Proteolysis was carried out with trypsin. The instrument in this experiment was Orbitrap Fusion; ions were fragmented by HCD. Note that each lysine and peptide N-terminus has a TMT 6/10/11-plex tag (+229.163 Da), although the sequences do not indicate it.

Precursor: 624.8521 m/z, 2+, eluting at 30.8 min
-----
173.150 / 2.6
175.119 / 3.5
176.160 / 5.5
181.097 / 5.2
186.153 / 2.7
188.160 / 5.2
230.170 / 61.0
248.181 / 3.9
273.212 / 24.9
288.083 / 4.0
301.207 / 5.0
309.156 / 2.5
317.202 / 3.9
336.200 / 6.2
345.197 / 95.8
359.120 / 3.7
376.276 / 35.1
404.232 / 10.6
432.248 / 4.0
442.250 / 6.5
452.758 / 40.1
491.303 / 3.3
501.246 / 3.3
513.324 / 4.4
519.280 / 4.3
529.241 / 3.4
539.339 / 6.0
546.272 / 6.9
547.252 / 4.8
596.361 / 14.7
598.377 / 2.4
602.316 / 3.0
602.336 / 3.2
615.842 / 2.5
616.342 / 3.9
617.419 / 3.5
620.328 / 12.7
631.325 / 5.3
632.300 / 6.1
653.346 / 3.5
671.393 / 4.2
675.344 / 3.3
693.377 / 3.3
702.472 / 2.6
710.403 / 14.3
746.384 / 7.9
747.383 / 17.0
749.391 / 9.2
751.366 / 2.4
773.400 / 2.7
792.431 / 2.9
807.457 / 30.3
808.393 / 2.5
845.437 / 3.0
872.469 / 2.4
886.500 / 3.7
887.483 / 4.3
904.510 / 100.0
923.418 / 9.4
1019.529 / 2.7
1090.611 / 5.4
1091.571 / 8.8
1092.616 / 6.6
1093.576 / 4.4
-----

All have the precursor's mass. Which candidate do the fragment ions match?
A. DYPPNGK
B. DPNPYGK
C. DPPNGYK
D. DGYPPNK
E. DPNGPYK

Result: C, DPPNGYK. Per candidate, the matched b and y ions number 4 for A, 9 for B, 11 for C, 4 for D and 8 for E.

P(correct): 99%
Annotated peaks: {"230.170": "whole tag", "309.156": "int. PPN", "317.202": "a1", "345.197": "b1", "376.276": "y1", "404.232": "y5 2+", "442.250": "b2", "452.758": "y6 2+", "529.241": "int. PPNGY", "539.339": "y2", "596.361": "y3", "615.842": "parent-H2O 2+", "616.342": "parent-NH3 2+", "653.346": "b4", "693.377": "y4-NH3", "710.403": "y4", "807.457": "y5", "887.483": "y6-NH3", "904.510": "y6"}
Probable second peptide in the scan: SNDVQVK/2 at m/z 624.37, with b3 546.272, y4 702.472, b5 773.400, b6 872.469